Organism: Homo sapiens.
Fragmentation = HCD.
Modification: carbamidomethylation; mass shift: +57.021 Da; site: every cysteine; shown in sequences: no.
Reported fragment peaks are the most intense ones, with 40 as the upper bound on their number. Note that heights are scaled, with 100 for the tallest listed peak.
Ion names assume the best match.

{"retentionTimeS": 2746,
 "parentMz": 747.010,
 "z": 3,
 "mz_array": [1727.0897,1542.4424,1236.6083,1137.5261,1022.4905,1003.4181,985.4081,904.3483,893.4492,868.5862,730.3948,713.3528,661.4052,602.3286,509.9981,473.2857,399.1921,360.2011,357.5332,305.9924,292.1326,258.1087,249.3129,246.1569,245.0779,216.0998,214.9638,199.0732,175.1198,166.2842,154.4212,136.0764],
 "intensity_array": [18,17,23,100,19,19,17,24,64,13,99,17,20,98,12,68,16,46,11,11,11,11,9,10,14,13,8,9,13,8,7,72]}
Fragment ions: y(9) at 1137.5261 | y(6) at 730.3948 | y(5) at 602.3286 | immonium Y at 136.0764 | y(4) at 473.2857 | y(7) at 893.4492 | y(3) at 360.2011 | b(9) at 904.3483 | y(10) at 1236.6083 | b(10) at 1003.4181 | y(8) at 1022.4905 | y(6)-NH3 at 713.3528 | b(10)-H2O at 985.4081 | b(4)-H2O at 399.1921 | int(DE) at 245.0779 | y(1) at 175.1198 | int(TGG) at 216.0998 | int(QE) at 258.1087 | int(YQ) at 292.1326 | y(2) at 246.1569 | b(2)-H2O at 199.0732
Likeliest peptide: Q[Deamidated]SVTGGDEEVVDEYQELNAR
Posterior probability: 99%
Competing matches: none in contention
Modified residues: deamidation on Q1 | Chemical formula: C92H143N25O40 | Theoretical neutral mass: 2237.9924 Da | Share of listed intensity explained: 85% | Backbone bonds with an ion: 11 of 19 | Source protein: Exocyst complex component 1 (EXOC1, Q9NV70) | Taxon: Homo sapiens | Measured neutral mass: 2238.008 Da